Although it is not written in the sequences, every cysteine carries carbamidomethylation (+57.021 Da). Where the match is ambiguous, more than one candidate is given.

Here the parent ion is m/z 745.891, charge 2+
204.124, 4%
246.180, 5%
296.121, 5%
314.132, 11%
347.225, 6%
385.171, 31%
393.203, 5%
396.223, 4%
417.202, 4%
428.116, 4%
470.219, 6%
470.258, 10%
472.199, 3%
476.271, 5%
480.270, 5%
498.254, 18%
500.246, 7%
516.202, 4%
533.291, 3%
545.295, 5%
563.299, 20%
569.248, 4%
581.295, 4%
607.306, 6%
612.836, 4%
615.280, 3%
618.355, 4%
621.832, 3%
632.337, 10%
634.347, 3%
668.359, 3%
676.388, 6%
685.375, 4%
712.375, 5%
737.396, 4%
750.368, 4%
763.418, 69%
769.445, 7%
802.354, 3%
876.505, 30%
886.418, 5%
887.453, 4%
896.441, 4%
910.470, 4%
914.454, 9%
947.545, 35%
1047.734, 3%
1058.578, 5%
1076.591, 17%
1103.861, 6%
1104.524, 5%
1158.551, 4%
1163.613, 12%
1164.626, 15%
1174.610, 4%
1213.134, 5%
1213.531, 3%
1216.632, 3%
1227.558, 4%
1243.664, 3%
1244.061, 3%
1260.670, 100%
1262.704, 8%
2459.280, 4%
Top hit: MVPSEAISLSETVK
Match probability: 0.99
PTMs: none
Chemical formula: C64H111N15O23S
Share of listed intensity explained: 66%
Bond coverage: 11 of 13
Specificity: one end was not made by the enzyme
Order not fixed by the main ion series: M1-V2, V13-K14
Matched peaks:
246.180  y2+
314.132  PSE internal
347.225  y3+
385.171  PSEA internal
476.271  y4+
498.254  PSEAI internal
545.295  y5-H2O+
563.299  y5+
615.280  b6+
621.832  y12-H2O++
676.388  y6+
763.418  y7+
876.505  y8+
910.470  b9-H2O+
947.545  y9+
1058.578  y10-H2O+
1076.591  y10+
1163.613  y11+
1164.626  y11+ isotope
1260.670  y12+

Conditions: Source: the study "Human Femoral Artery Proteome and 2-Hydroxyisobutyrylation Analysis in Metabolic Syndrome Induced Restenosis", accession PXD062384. The material is from Homo sapiens. The study examines how metabolic syndrome relates to restenosis after stenting in peripheral arterial disease, profiling the proteome and lysine 2-hydroxyisobutyrylation (Khib) in human femoral artery tissue. Whole-proteome and Khib-modified peptide analyses were performed on restenotic vessels from patients with and without metabolic syndrome. Cleaved with trypsin. Analysis was carried out on timsTOF Pro. The peak lists were processed by MaxQuant, which moves fragments of known charge to their 1+ m/z.